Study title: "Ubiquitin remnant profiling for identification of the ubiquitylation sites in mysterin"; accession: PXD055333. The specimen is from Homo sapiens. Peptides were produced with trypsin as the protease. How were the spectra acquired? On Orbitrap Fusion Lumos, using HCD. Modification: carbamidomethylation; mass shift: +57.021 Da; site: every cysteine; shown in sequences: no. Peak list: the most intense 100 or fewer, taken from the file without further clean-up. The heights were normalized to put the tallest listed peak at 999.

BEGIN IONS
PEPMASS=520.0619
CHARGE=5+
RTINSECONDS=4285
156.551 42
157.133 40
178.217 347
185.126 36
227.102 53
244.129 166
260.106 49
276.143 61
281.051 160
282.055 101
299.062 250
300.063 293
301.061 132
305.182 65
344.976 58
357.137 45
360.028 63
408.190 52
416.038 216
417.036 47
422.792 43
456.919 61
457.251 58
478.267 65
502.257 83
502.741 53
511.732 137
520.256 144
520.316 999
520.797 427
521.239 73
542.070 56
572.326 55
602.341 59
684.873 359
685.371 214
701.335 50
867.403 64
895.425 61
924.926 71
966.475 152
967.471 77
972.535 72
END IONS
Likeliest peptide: AAVMHDILDMMPEGIK[+114.0429]QNK[+114.0429]AR 0.35; another sequence or form 0.65
Observed mass: 2595.273 Da
Fragment ions:
ion	m/z
y10+++	456.919
y10+++ isotope	457.251
y4+	602.341
y10++	684.873
y10++ isotope	685.371
b9+	966.475
b9+ isotope	967.471
y6+	972.535